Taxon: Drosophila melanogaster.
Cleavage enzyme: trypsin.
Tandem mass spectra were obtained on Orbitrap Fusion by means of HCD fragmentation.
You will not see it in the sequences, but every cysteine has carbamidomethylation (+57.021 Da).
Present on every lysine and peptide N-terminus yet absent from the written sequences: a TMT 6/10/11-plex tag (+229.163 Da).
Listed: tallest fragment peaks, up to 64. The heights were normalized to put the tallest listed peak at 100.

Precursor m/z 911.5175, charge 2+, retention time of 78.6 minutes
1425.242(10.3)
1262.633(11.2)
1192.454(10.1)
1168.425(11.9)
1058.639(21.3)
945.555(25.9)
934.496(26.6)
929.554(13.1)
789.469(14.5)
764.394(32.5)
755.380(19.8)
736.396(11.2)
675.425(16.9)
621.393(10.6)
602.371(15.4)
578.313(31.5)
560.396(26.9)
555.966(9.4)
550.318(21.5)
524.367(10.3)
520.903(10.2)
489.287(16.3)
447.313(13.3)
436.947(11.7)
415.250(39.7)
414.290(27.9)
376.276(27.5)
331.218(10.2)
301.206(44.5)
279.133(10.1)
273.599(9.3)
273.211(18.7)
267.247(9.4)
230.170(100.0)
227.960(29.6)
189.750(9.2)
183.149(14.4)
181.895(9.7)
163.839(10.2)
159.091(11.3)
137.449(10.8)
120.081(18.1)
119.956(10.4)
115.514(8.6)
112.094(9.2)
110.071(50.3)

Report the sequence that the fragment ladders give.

The precursor ion at m/z 911.5175 carries charge 2+, so its neutral mass is 1821.020 Da.

y series from the C-terminal end, starting value H2O + H+ (19.018):
y1 376.276: +357.258 = K(+229.16)
y2 447.313: +71.037 = A
y3 560.396: +113.083 = L/I
y4 675.425: +115.029 = D
y5 789.469: +114.044 = N
y(n) 945.555: +156.086 = a gap, perhaps R, or G + V
y(n) 1058.639: +113.084 = L/I
Mass difference, last y ion to MH+: 763.39 = a gap, not read here

b-ion ladder, read starting at the N-terminus, from a single proton (1.007):
b1 301.206: +300.199 = A with the terminal +229.16
b2 415.250: +114.044 = N
b3 578.313: +163.063 = Y
b4 764.394: +186.081 = W
b6 934.496: +170.102 = a gap, perhaps A + V, or G + L/I
b(n) 1262.633: +328.137 = a gap, not read here
From the last b ion up to MH+ less water: 541.38 = a gap, not read here

b 934.496 plus y 945.555 differs from the neutral mass plus two protons by 57.02 = G
b 934.496 plus y 789.469 differs from the neutral mass plus two protons by 99.07 = V

Answer: the peptide is ANYWLGVNDLAK, with calculated mass 1821.019 Da. These steps cannot tell L from I.

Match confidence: near certain, 99%
Marked peaks:
159.091	imm. W
230.170	tag ion
273.211	a(1)
301.206	b(1)
376.276	y(1)
415.250	b(2)
447.313	y(2)
550.318	a(3)
560.396	y(3)
578.313	b(3)
675.425	y(4)
736.396	a(4)
764.394	b(4)
789.469	y(5)
934.496	b(6)
945.555	y(7)
1058.639	y(8)
1262.633	b(9)